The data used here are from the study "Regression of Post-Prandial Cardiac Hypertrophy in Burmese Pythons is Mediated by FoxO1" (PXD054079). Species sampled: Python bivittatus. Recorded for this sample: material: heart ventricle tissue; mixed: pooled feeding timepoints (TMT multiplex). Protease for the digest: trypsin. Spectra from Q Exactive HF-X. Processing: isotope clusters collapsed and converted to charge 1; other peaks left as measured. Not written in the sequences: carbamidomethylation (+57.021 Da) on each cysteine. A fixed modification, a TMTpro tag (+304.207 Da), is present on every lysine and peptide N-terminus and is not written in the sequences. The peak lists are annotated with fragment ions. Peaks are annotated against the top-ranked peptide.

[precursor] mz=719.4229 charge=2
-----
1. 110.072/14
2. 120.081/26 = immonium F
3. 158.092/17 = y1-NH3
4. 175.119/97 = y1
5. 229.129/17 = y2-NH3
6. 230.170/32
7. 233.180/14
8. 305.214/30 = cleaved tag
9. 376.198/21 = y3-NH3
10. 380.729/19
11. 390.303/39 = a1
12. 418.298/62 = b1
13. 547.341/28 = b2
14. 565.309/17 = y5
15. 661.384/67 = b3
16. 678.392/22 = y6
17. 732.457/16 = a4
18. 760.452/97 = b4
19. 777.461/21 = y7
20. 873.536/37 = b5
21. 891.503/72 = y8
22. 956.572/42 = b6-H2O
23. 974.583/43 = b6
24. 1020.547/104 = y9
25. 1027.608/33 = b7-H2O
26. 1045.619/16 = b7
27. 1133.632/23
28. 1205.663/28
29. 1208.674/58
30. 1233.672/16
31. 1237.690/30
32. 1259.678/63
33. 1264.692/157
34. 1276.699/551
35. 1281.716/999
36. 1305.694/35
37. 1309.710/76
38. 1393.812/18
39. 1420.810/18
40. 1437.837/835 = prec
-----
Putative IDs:
1) IENVITAFAR: near certain
Mods: only the fixed ones
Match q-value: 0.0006
Protein: Laminin subunit beta-1 (LOC103062972, A0A9F2WH13)
Precursor neutral mass: 1436.831 Da
Residues whose order the peaks leave open: F8-A9